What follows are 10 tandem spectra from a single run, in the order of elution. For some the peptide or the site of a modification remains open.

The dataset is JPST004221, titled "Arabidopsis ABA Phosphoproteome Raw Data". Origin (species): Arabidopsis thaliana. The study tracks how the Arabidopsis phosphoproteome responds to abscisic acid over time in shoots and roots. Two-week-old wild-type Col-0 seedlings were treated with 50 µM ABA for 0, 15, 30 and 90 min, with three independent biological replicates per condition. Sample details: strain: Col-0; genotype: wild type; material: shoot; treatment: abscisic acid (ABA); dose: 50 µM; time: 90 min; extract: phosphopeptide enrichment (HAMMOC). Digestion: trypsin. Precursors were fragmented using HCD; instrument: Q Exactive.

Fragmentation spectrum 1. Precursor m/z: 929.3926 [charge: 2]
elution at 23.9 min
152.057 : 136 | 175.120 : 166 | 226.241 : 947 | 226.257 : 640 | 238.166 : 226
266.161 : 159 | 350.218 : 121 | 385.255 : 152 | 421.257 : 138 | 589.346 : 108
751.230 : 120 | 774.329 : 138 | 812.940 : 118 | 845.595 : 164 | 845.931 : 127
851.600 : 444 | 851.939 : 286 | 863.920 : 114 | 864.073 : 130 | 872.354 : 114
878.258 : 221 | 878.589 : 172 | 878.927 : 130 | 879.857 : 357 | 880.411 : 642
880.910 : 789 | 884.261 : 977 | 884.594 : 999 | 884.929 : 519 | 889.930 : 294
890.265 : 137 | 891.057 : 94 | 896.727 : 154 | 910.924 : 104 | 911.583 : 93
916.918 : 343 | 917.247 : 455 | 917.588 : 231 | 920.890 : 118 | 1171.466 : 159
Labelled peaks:
y1 175.120
y7 872.354
y10 1171.466
b3 350.218
b4 421.257
y14-H3PO4++ 774.329
b6-H3PO4 589.346
parent-H3PO4++ 880.411
parent-NH3++ 920.890
parent-H3PO4++ isotope 880.910
Call: IVHAVS(ph)PSDHSNDEDR
Confidence: fairly high, 90%
Chemical formula: C72H113N24O32P | Matched intensity: 22% | Bond coverage: 5 of 15 | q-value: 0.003

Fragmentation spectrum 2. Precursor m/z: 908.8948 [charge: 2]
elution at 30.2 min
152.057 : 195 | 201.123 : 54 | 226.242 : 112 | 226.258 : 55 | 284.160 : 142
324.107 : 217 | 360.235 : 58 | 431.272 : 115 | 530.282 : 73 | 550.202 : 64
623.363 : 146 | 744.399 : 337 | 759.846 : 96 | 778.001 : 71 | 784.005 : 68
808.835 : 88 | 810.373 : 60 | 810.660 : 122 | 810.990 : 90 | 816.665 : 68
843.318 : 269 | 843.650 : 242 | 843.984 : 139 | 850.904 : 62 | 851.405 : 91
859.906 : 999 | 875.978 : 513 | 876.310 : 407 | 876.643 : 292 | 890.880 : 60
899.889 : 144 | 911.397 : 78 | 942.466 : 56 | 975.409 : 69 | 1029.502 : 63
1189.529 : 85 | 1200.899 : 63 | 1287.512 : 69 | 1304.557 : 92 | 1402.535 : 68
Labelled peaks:
y3 360.235
y4 431.272
y7 744.399
y8 911.397
y11 1287.512
y12 1402.535
y14++ 808.835
b2 201.123
b5 530.282
y9-H3PO4 942.466
y10-H3PO4 1029.502
y11-H3PO4 1189.529
y12-H3PO4 1304.557
y14-H3PO4++ 759.846
y15-H3PO4++ 810.373
b3-H2O 284.160
b9-H3PO4 975.409
parent-H3PO4++ 859.906
parent-H2O++ 899.889
Call: VTTLDC(cam)SES(ph)PSEAGRK
Confidence: high, 98%
Chemical formula: C69H118N21O32PS | Matched intensity: 45% | Bond coverage: 7 of 15 | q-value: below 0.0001

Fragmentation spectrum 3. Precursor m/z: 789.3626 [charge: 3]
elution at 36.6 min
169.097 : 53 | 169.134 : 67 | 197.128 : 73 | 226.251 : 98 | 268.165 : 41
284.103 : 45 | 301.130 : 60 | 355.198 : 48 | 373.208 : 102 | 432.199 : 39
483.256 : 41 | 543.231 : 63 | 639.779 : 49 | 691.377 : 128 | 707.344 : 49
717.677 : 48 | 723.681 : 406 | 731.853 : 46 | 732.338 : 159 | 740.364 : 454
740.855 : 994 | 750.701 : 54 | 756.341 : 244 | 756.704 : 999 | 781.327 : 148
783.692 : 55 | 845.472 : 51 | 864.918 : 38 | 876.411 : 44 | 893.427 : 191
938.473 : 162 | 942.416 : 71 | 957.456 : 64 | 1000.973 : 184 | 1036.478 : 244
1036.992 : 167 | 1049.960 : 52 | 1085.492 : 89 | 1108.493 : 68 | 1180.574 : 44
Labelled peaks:
y19++ 942.416
y21++ 1049.960
y23+++ 756.341
b2 197.128
b3 268.165
b4 355.198
b5 483.256
y13-NH3++ 639.779
y15-H3PO4++ 707.344
y18-H3PO4++ 864.918
y19-H3PO4++ 893.427
y20-H3PO4++ 957.456
y21-H3PO4++ 1000.973
a2 169.134
parent-H3PO4+++ 756.704
parent-NH3+++ 783.692
int PA 169.097
Call: VPASQGSEVESSVGGGSAQRPGS(ph)R
Confidence: very low, 35%
Not ruled out: VPASQGSEVESSVGGGS(ph)AQRPGSR - very low, 20%; VPASQGSEVESS(ph)VGGGSAQRPGSR - very low, 20%; VPASQGSEVES(ph)SVGGGSAQRPGSR - very low, 15%

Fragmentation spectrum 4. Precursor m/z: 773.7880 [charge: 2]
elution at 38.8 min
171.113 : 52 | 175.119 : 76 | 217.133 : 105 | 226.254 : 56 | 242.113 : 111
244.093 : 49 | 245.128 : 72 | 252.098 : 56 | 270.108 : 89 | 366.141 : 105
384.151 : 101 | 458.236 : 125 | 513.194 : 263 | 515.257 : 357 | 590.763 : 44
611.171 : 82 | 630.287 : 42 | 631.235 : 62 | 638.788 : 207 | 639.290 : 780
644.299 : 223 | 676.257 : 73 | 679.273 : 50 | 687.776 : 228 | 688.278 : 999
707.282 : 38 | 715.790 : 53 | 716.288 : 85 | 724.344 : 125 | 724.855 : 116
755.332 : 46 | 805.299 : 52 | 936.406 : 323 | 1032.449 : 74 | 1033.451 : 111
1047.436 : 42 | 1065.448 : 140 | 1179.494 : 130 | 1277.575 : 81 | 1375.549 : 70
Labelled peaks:
y1 175.119
y4 458.236
y5 515.257
y6 644.299
y8 936.406
y9 1065.448
y10 1179.494
b5 611.171
y7-H2O 755.332
y9-H2O 1047.436
b3-H3PO4 270.108
b4-H3PO4 384.151
b5-H3PO4 513.194
b6-H3PO4 676.257
b7-H3PO4 805.299
Call: (ac)-ASS(ph)NEYEEGPGER
Confidence: low, 50%
Not ruled out: (ac)-AS(ph)SNEYEEGPGER - low, 45%

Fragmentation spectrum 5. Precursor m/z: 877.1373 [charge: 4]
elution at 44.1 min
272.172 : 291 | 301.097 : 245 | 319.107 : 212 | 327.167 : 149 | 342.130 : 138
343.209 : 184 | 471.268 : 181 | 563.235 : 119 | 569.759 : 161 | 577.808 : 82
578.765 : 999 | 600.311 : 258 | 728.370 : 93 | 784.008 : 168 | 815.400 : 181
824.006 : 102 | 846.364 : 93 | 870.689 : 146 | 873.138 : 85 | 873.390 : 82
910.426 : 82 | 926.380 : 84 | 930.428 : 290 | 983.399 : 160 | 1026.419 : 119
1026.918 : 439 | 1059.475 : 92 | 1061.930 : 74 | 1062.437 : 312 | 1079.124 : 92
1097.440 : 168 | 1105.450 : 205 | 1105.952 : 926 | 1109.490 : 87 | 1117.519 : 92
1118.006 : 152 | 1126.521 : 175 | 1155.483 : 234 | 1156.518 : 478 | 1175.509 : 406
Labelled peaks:
y2 272.172
y3 343.209
y4 471.268
y5 600.311
y6 728.370
y7 815.400
y8 930.428
y9 1059.475
y10 1156.518
y10++ 578.765
b10++ 577.808
b16++ 910.426
b21++ 1175.509
b21+++ 784.008
y10-H2O++ 569.759
b20-NH3++ 1109.490
b21-H3PO4++ 1126.521
int DPE 342.130
Call: KKPDKDVDDLSQSS(ph)PVDDNADPEDSQEQAPR
Confidence: low, 60%
Not ruled out: KKPDKDVDDLSQS(ph)SPVDDNADPEDSQEQAPR - very low, 15%; KKPDKDVDDLS(ph)QSSPVDDNADPEDSQEQAPR - very low, 15%

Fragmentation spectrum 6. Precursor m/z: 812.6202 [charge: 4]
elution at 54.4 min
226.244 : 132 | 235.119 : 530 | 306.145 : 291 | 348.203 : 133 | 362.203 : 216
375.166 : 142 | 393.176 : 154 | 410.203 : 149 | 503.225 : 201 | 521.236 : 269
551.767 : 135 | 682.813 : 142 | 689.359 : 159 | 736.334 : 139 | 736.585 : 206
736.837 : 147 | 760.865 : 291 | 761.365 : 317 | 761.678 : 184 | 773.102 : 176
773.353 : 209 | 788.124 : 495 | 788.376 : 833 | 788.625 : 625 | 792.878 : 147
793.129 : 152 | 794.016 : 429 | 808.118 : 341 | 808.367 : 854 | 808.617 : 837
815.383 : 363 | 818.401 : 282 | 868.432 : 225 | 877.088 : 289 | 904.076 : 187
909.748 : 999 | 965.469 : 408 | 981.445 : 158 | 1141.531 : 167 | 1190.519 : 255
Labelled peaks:
y3 362.203
y7 689.359
y8 818.401
y10++ 551.767
y15++ 815.383
y21++ 1190.519
y21+++ 794.016
y24+++ 909.748
y26+++ 981.445
y26++++ 736.334
y27++++ 773.102
b3 306.145
b4 393.176
b5 521.236
b8 868.432
y21-H3PO4++ 1141.531
b4-H2O 375.166
b5-H2O 503.225
b14-H3PO4++ 760.865
parent-H3PO4++++ 788.124
parent-H2O++++ 808.118
parent-NH3++++ 808.367
int PH 235.119
int PHL 348.203
y26++++ isotope 736.585
y26++++ 2nd isotope 736.837
b14-H3PO4++ isotope 761.365
y27++++ isotope 773.353
parent-H3PO4++++ isotope 788.376
parent-H3PO4++++ 2nd isotope 788.625
parent-NH3++++ isotope 808.617
Call: TGFSQPHLPNSERS(ph)PSQNTHFEANAASQK
Confidence: medium, 75%
Not ruled out: TGFSQPHLPNS(ph)ERSPSQNTHFEANAASQK - very low, 15%

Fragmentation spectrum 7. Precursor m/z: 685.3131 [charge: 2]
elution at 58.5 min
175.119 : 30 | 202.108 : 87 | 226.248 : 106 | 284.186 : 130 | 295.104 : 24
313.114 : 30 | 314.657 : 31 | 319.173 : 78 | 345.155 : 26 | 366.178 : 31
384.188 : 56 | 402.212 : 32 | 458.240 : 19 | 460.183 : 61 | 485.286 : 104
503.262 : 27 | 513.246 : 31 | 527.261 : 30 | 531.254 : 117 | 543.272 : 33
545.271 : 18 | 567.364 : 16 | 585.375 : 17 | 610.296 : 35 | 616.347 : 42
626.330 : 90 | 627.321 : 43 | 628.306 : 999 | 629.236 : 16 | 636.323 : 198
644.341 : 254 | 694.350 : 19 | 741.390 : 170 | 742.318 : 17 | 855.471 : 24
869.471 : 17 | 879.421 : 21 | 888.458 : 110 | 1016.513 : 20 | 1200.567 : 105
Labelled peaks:
y1 175.119
y3 319.173
y5 531.254
y6 628.306
y6++ 314.657
y7 741.390
y8 888.458
y9 1016.513
b5 629.236
b6 742.318
y5-H2O 513.246
y6-H2O 610.296
y10-H3PO4++ 543.272
b4-H3PO4 384.188
b6-H3PO4 644.341
parent-H3PO4++ 636.323
Call: VSS(ph)QFLPPDGSR
Confidence: fairly high, 85%
Not ruled out: VS(ph)SQFLPPDGSR - very low, 15%
Chemical formula: C56H89N16O22P | Matched intensity: 66% | Bond coverage: 7 of 11

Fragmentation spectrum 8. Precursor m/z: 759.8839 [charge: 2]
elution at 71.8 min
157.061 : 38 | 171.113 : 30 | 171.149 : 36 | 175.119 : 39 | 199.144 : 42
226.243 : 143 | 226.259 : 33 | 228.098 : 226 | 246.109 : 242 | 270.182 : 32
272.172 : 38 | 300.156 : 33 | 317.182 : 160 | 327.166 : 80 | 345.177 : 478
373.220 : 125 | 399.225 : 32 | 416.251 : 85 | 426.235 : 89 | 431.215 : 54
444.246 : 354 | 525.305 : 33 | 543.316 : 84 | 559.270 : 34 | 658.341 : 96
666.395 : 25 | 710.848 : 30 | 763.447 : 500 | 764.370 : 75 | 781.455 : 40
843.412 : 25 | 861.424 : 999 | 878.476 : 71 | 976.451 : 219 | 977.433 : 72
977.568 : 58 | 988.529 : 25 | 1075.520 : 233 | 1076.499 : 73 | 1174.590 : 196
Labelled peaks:
y1 175.119
y3 373.220
y6 764.370
y7 861.424
y7++ 431.215
y8 976.451
y9 1075.520
y10 1174.590
b3 246.109
b4 345.177
b5 444.246
b6 543.316
b7 658.341
y6-H3PO4 666.395
y7-H3PO4 763.447
y7-H2O 843.412
y8-H3PO4 878.476
b2-H2O 157.061
b3-H2O 228.098
b4-H2O 327.166
b5-H2O 426.235
b6-H2O 525.305
a4 317.182
a5 416.251
int AV 171.113
int VV-CO 171.149
int VV 199.144
int AVV 270.182
Call: SSAVVVDPPLT(ph)PTR
Confidence: high, 98%
Chemical formula: C63H108N17O24P | Matched intensity: 88% | Bond coverage: 8 of 13 | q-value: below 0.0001

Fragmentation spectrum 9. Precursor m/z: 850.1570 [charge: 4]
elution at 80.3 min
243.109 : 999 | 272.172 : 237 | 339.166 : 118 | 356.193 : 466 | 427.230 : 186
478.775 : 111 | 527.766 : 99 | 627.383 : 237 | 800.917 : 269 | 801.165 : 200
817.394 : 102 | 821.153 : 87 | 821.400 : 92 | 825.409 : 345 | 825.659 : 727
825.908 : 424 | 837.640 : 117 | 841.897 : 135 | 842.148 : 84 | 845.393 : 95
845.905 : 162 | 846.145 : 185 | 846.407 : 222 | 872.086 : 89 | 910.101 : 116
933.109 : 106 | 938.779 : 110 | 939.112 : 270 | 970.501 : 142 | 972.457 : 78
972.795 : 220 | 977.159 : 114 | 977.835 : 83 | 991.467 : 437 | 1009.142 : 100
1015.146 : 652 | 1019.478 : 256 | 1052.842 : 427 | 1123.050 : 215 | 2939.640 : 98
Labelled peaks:
y5 627.383
y18++ 970.501
b2 243.109
b3 356.193
b4 427.230
b3-NH3 339.166
parent-NH3++++ 845.905
Call: NQLAGTSNSNDQNNHGNGSHTGPQLQVPELLR
Confidence: low, 60%
Not ruled out: other - low, 40%

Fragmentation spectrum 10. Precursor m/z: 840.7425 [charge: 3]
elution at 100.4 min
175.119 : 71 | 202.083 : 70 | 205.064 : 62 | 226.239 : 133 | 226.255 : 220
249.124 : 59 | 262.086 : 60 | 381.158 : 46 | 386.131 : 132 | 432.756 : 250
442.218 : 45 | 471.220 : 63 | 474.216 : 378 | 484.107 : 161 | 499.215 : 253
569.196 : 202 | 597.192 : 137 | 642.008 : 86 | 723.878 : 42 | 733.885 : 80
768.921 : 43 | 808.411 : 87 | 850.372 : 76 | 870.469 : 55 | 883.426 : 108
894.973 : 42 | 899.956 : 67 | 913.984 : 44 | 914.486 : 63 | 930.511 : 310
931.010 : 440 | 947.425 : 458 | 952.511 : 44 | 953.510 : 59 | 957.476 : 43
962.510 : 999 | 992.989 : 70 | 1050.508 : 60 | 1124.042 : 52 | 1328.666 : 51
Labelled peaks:
y1 175.119
y7++ 432.756
y15++ 870.469
y16++ 913.984
y17++ 962.510
b2 202.083
b4 484.107
b5 597.192
y17-CH4SO++ 930.511
y17-H2O++ 953.510
b4-H3PO4 386.131
b5-H3PO4 499.215
a5 569.196
y16++ isotope 914.486
y17-CH4SO++ isotope 931.010
Call: SNS(ph)DIPSGFNSM(ox)PLIPPRPLER
Confidence: medium, 75%
Not ruled out: S(ph)NSDIPSGFNSM(ox)PLIPPRPLER - very low, 10%